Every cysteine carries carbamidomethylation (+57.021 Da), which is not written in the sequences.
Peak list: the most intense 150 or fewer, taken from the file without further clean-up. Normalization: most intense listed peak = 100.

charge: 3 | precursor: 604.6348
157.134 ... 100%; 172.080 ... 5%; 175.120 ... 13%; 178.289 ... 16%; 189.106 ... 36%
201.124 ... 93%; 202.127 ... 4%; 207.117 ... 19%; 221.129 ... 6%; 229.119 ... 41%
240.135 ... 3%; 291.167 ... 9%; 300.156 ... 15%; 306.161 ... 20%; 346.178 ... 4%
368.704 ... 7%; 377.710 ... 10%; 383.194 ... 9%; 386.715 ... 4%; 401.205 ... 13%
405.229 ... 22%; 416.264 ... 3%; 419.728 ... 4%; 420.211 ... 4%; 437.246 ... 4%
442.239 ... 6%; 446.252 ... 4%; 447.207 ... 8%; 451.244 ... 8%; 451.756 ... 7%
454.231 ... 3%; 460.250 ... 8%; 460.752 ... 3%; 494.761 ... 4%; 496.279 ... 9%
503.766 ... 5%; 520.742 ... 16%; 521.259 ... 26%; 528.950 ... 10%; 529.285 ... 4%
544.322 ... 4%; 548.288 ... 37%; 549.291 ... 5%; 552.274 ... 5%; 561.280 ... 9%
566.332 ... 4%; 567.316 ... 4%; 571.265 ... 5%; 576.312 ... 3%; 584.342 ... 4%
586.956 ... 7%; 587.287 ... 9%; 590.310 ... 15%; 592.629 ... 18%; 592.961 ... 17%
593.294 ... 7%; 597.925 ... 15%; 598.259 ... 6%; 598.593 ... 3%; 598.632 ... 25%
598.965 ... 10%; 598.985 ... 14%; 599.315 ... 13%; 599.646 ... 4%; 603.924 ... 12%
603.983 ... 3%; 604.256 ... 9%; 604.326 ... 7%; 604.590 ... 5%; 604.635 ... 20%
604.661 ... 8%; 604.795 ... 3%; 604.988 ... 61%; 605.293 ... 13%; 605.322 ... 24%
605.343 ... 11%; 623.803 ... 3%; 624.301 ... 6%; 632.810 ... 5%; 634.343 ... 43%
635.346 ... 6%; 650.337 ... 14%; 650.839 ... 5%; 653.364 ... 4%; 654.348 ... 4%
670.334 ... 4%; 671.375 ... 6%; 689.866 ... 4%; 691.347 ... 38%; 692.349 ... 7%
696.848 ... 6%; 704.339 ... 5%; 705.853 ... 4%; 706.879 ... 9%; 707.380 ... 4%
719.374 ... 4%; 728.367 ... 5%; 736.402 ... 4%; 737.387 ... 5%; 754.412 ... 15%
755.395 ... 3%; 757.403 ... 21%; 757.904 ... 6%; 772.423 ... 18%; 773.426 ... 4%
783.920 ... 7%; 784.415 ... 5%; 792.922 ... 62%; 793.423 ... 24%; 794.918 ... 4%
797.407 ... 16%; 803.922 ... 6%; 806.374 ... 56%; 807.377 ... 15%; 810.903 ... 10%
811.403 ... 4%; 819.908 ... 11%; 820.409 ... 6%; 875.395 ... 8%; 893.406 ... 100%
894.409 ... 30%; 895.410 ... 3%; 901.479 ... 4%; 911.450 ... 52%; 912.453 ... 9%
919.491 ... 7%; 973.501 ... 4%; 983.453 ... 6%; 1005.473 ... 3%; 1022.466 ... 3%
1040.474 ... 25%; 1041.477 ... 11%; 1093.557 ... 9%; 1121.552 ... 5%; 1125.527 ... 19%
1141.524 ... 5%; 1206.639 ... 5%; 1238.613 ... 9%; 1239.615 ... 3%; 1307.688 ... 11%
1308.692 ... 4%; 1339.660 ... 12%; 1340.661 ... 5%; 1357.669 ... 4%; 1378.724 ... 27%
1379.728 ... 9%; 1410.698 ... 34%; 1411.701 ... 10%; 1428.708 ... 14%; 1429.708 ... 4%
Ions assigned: 893.406 y7; 806.374 y6; 691.347 y5; 548.288 y4; 894.409 y7 isotope; 598.632 precursor-H2O+++; 1040.474 y8; 405.229 y3; 604.635 precursor+++; 306.161 y2; 772.423 b7; 520.742 y8++; 754.412 b7-H2O; 807.377 y6 isotope; 175.120 y1; 1041.477 y8 isotope; 377.710 b7-H2O++; 598.965 precursor-H2O+++ isotope; 1093.557 a10; 561.280 b10++; 447.207 y7++; 460.250 b8++; 451.244 b8-H2O++; 875.395 y7-H2O; 692.349 y5 isotope; 919.491 b8; 624.301 b11-NH3++; 671.375 b6; 549.291 y4 isotope; 1141.524 y9; 552.274 b10-H2O++; 503.766 b9++; 1121.552 b10; 571.265 y9++; 704.339 b12++; 632.810 b11++; 901.479 b8-H2O; 654.348 b6-NH3; 346.178 y5++; 773.426 b7 isotope; 567.316 b5-NH3; 386.715 b7++; 653.364 b6-H2O; 494.761 b9-H2O++; 584.342 b5; 566.332 b5-H2O; 755.395 b7-NH3; 460.752 b8++ isotope; 454.231 b4-NH3; 895.410 y7 2nd isotope; 240.135 b2-NH3; 623.803 b11-H2O++; 1022.466 y8-H2O
Likeliest peptide: QKVDLSTFSDE[+14.0157]E[+14.0157]VMR (prob. 90%)
Modifications: methylation on E11 and methylation on E12; Elemental formula: C77H126N20O28S; Calculated mass: 1810.8771 Da; Backbone bonds with an ion: 10 of 14; From protein: DNA-directed RNA polymerase subunit beta (rpoB, P0A8V4); Residues: 1157-1171; Protein's organism: Escherichia coli; Order taken from the database: Q1-L5

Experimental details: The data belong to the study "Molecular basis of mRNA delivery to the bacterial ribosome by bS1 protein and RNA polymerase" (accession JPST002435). The sample derives from Escherichia coli. Recorded for this sample: fraction: peptide SEC fraction 10. Proteins were proteolysed with trypsin. The fragmentation method was HCD, and the measurements were made on Orbitrap Fusion Lumos.